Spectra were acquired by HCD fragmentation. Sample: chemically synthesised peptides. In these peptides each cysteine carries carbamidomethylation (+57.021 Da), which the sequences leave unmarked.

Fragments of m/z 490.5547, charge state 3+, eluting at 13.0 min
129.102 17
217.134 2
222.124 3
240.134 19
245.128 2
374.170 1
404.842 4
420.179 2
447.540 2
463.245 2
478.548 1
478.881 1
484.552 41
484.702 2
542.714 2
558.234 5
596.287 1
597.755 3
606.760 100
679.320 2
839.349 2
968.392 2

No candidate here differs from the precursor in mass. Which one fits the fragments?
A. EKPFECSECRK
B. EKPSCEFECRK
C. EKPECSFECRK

A, namely EKPFECSECRK.

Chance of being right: 0.99
Identified fragments: y1-H2O = 129.102 | internal-PF-CO = 217.134 | b2-H2O = 240.134 | internal-PF = 245.128 | internal-PFE = 374.170 | y9 3+ = 404.842 | y6 2+ = 420.179 | y10 3+ = 447.540 | y3 = 463.245 | precursor-H2O 3+ = 484.552 | y7 2+ = 484.702 | y8 2+ = 558.234 | y9-H2O 2+ = 597.755 | y9 2+ = 606.760 | y5 = 679.320 | y6 = 839.349 | y7 = 968.392